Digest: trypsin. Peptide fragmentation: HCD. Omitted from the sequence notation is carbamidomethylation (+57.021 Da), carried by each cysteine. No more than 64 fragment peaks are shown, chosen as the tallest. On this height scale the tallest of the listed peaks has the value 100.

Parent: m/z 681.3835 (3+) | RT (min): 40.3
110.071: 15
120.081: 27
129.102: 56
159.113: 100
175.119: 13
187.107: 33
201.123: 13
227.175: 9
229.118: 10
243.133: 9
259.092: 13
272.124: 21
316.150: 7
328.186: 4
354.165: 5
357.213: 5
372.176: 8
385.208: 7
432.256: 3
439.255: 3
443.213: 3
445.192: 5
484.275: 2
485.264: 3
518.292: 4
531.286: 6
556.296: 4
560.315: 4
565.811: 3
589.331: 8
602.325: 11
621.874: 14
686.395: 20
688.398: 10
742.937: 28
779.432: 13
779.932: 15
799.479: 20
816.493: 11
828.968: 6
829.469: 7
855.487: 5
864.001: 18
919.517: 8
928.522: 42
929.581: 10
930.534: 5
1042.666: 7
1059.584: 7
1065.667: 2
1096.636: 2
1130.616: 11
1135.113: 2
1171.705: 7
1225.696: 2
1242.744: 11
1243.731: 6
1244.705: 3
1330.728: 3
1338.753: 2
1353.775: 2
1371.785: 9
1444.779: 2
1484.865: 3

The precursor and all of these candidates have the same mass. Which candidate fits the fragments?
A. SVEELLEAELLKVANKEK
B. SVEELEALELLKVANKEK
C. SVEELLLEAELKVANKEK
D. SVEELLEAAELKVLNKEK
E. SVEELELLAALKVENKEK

A = SVEELLEAELLKVANKEK.

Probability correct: 0.99
Peaks accounted for:
ion	m/z
y4	518.292
y5 +A	589.331
y6 +V	688.398
y7 +K	816.493
y8 +L	929.581
y9 +L	1042.666
y10 +E	1171.705
y11 +A	1242.744
y11(2+)	621.874
y12 +E	1371.785
y12(2+)	686.395
y13 +L	1484.865
y13(2+)	742.937
y14(2+) +L	799.479
y15(2+) +E	864.001
y16(2+) +E	928.522
b2 +SV	187.107
b3 +E	316.150
b4 +E	445.192
y1-18	129.102
y12-18	1353.775
y15-17(2+)	855.487
y16-18(2+)	919.517
a2	159.113
VE-28 internal	201.123
LL internal	227.175
VE internal	229.118
EL internal	243.133
EE internal	259.092
EEL-18 internal	354.165
EEL internal	372.176
LEAE internal	443.213
EELL internal	485.264